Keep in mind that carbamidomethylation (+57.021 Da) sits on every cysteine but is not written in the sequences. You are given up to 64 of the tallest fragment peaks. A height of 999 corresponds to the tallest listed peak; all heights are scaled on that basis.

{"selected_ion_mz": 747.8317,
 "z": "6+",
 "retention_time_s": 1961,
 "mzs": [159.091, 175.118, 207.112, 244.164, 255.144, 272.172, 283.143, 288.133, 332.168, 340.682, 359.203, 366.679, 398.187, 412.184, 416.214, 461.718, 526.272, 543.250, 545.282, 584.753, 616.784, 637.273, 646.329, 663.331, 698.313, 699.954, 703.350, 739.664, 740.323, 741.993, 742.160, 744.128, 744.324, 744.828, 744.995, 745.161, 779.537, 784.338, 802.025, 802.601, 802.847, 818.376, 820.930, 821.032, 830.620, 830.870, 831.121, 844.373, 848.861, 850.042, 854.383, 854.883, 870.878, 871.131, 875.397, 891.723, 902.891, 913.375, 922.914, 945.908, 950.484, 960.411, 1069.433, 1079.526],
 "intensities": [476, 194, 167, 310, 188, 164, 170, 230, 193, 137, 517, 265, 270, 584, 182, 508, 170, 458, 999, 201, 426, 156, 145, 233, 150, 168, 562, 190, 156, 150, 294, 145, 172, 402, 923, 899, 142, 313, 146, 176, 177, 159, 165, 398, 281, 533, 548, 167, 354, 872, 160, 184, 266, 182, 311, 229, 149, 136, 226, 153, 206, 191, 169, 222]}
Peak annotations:
- y_1 +R, 175.118
- y_2 +P, 272.172
- y_3 +S, 359.203
- y_4 +W, 545.282
- y_5 +T, 646.329
- y_6 +G, 703.350
- y_7 +D, 818.376
- y_8 +G, 875.397
- y_23^3, 891.723
- b_5, 526.272
- b_6 +H, 663.331
- b_6^2, 332.168
- b_7^2 +C, 412.184
- b_8^2 +V, 461.718
- b_9^2 +Y, 543.250
- b_10^2 +F, 616.784
- b_11^2 +Y, 698.313
- b_13^2 +GD, 784.338
- b_14^2 +E, 848.861
- y_2-17, 255.144
- precursor-18^6, 744.828
- precursor-17^6, 744.995
- int TW, 288.133
- imm(W), 159.091
- precursor-17^6 isotope, 745.161
Top candidate: SRPANHCVYFYGDEISFSCHETSRFSAICQGDGTWSPR
Confidence: fairly high, 90%
PTMs: only the fixed ones
Elemental formula: C193H277N57O62S3
Precursor error: +0.6 ppm
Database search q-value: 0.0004

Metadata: The sample: material: plasma. Proteolytic enzyme: trypsin. Fragmentation type: HCD.